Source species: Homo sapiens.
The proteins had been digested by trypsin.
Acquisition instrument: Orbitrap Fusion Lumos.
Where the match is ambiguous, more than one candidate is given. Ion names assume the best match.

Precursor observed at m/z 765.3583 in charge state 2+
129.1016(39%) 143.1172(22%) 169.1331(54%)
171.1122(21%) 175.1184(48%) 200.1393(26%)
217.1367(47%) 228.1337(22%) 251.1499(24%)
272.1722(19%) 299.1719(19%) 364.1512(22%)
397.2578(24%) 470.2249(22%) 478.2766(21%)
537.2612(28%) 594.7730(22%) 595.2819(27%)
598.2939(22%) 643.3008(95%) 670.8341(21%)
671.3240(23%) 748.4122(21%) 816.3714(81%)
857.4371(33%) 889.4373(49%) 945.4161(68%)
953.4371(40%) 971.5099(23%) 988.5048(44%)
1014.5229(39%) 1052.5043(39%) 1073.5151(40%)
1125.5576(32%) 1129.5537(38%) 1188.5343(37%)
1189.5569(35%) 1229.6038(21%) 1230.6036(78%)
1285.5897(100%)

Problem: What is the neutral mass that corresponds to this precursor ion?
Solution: The value is 1528.702 Da, the product of (m/z − 1.00728) and 2.

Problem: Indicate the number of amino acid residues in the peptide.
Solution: 12 residues.

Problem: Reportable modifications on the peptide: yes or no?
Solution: None to report.

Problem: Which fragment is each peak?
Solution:
y1	175.1184
a2	217.1367
y2	272.1722
int. PDKE	470.2249
y8 2+	537.2612
y9 2+	594.7730
y4	598.2939
y10 2+	643.3008
y6	816.3714
y7	945.4161
y8	1073.5151
y9	1188.5343
y10	1285.5897

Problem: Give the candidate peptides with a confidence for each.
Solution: {"LMPDKESMYYPR": "99%"}

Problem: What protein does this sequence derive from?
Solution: Ganglioside-induced differentiation-associated protein 1 (GDAP1, Q8TB36), residues 109 to 120.

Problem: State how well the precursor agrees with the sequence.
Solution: -2.2 ppm, based on a calculated m/z of 765.3600.

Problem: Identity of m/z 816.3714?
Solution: m/z 816.3714 corresponds to y6, i.e. the last 6 residues (SMYYPR), charge 1+.

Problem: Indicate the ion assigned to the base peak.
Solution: What appears at m/z 1285.5897 is y10, namely the last 10 residues (PDKESMYYPR), charge 1+.